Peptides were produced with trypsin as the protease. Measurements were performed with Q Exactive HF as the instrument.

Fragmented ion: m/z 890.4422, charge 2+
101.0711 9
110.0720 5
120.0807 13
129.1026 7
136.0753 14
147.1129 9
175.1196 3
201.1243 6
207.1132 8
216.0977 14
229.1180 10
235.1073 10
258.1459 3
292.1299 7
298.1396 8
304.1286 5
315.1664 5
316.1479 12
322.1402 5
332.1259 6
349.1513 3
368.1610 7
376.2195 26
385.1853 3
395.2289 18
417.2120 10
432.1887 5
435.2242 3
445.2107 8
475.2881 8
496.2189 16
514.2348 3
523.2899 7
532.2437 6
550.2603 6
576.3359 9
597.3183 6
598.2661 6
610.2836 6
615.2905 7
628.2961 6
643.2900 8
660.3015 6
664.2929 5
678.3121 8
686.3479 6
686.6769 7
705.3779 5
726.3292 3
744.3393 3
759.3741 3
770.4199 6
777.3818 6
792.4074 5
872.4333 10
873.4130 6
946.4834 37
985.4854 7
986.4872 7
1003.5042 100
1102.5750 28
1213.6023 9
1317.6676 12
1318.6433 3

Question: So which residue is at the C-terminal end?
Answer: Lysine, symbol K.

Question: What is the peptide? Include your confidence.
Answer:
1. LDSFSQVGPGSETVTQK (prob. 99%)

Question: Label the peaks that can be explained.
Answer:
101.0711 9 Imm-Q
110.0720 5 n/a
120.0807 13 Imm-F
129.1026 7 y1-18
136.0753 14 n/a
147.1129 9 y1
175.1196 3 n/a
201.1243 6 a2
207.1132 8 internal SF-28
216.0977 14 internal SQ
229.1180 10 b2
235.1073 10 internal SF
258.1459 3 y2-17
292.1299 7 n/a
298.1396 8 b3-18
304.1286 5 internal SFS-18
315.1664 5 internal SQV
316.1479 12 b3
322.1402 5 internal SFS
332.1259 6 n/a
349.1513 3 n/a
368.1610 7 n/a
376.2195 26 y3
385.1853 3 n/a
395.2289 18 n/a
417.2120 10 n/a
432.1887 5 n/a
435.2242 3 n/a
445.2107 8 b4-18
475.2881 8 y4
496.2189 16 n/a
514.2348 3 n/a
523.2899 7 n/a
532.2437 6 b5-18
550.2603 6 n/a
576.3359 9 y5
597.3183 6 n/a
598.2661 6 n/a
610.2836 6 n/a
615.2905 7 n/a
628.2961 6 n/a
643.2900 8 n/a
660.3015 6 b6-18
664.2929 5 n/a
678.3121 8 b6
686.3479 6 n/a
686.6769 7 n/a
705.3779 5 y6
726.3292 3 n/a
744.3393 3 n/a
759.3741 3 b7-18
770.4199 6 n/a
777.3818 6 b7
792.4074 5 y7
872.4333 10 n/a
873.4130 6 n/a
946.4834 37 y9
985.4854 7 y10-18
986.4872 7 y10-17
1003.5042 100 y10
1102.5750 28 y11
1213.6023 9 y12-17
1317.6676 12 y13
1318.6433 3 n/a

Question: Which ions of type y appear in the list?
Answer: y1, y3, y4, y5, y6, y7, y9, y10, y11 and y13.

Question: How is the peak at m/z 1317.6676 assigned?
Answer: m/z 1317.6676 is due to y13, that is, the last 13 residues (SQVGPGSETVTQK), charge 1+.

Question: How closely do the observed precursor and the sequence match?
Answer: The theoretical value, m/z 890.4416, yields a relative error of +0.7 ppm.